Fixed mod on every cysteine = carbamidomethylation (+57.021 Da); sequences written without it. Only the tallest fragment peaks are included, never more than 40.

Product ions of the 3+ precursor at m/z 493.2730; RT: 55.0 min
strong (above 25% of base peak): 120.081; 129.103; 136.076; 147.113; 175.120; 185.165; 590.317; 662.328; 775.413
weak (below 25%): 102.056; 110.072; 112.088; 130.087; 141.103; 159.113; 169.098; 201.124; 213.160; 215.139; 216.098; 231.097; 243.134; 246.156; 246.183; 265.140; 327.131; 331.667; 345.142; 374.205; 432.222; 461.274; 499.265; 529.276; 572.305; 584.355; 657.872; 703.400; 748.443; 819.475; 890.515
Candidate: YNRLDIIETNVK (secure, 99%)
Modifications: none
Formula: C65H108N18O21
Error: +2.4 ppm
Share of listed intensity explained: 61%
Backbone bonds with an ion: 7 of 11
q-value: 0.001
From protein: Elongator complex protein 1 (ELP1, O95163)
Position in protein: 1099-1110
Species: Homo sapiens
Precursor neutral mass: 1476.797 Da
Peak assignments: 102.056: imm(E), 112.088: imm(R-NH3), 129.103: y1-H2O+, 130.087: y1-NH3+, 136.076: imm(Y), 147.113: y1+, 215.139: IE-CO internal, 216.098: TN internal, 231.097: ET internal, 243.134: IE internal, 246.183: y2+, 327.131: ETN-H2O internal, 331.667: b5++, 345.142: ETN internal, 461.274: y4+, 499.265: NRLD internal, 572.305: y5-H2O+, 590.317: y5+, 657.872: y11++, 662.328: b5+, 703.400: y6+, 775.413: b6+

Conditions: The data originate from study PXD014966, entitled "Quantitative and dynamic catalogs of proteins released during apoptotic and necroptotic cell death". Source organism: Homo sapiens. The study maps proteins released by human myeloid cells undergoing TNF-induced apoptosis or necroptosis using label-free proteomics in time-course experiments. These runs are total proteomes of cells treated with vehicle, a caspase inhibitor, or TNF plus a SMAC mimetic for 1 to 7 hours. The sample: time: 7 h; method: label-free. Enzyme: trypsin. Note that fragmentation was by HCD.